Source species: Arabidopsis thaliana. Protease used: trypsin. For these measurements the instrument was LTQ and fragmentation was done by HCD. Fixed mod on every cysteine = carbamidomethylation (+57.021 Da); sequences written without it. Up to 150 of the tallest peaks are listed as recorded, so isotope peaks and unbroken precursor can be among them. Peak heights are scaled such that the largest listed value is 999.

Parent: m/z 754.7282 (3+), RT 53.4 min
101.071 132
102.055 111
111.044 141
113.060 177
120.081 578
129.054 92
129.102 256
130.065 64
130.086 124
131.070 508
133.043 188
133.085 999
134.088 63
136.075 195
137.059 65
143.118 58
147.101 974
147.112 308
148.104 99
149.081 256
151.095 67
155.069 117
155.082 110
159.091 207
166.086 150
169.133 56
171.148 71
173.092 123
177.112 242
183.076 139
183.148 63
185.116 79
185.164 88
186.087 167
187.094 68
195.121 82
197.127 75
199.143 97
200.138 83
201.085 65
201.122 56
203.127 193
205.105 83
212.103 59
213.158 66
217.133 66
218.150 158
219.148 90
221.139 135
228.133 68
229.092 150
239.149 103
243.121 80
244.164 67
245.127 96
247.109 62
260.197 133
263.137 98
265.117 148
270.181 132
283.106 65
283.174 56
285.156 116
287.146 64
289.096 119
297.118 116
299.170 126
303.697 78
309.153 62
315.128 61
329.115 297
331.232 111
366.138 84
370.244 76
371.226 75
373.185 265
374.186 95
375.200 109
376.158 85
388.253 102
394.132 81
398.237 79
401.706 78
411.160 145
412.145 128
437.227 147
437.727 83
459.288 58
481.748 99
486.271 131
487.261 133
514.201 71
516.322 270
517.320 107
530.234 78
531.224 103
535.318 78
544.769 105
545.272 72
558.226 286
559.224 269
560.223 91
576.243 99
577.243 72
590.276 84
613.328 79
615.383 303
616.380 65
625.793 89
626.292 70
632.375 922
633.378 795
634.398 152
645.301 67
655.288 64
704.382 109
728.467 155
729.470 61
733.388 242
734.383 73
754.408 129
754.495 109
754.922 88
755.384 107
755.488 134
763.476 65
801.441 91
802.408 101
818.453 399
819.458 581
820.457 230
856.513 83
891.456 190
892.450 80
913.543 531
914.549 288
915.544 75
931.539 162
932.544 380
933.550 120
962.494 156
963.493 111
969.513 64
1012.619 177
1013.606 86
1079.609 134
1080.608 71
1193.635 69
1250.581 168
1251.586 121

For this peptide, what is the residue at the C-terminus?
It is lysine (K).

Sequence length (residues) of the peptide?
The peptide has 23 residues.

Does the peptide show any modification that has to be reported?
No modification to report.

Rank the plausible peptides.
KGDSVFVSAACGAVGQLVGQLAK (confidence 0.90)

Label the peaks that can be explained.
101.071 (immonium Q), 120.081 (immonium F), 129.102 (y1-H2O), 130.086 (y1-NH3), 133.043 (immonium C(cam)), 147.112 (y1), 200.138 (y2-H2O), 201.122 (y2-NH3), 218.150 (y2), 228.133 (internal GAV), 270.181 (internal LVG), 285.156 (internal VGQ), 289.096 (internal ACG), 299.170 (internal GQL), 309.153 (b6-NH3²⁺), 331.232 (y3), 398.237 (internal VGQL), 401.706 (b8-H2O²⁺), 437.227 (b9-H2O²⁺), 437.727 (b9-H2O²⁺ 13C), 459.288 (y4), 481.748 (b10²⁺), 516.322 (y5), 517.320 (y5 13C), 590.276 (b12²⁺), 615.383 (y6), 616.380 (y6 13C), 625.793 (b13²⁺), 626.292 (b13²⁺ 13C), 728.467 (y7), 729.470 (y7 13C), 733.388 (b7), 802.408 (b8-H2O), 856.513 (y8), 891.456 (b9), 913.543 (y9), 914.549 (y9 13C), 915.544 (y9 13C2), 962.494 (b10), 963.493 (b10 13C), 1012.619 (y10), 1250.581 (b13), 1251.586 (b13 13C)
Probable second peptide in the scan: EANNFLWPFQLK (2+, m/z 753.89): 201.085 (b2), 260.197 (y2), 315.128 (b3), 388.253 (y3), 576.243 (b5), 632.375 (y5), 818.453 (y6), 931.539 (y7)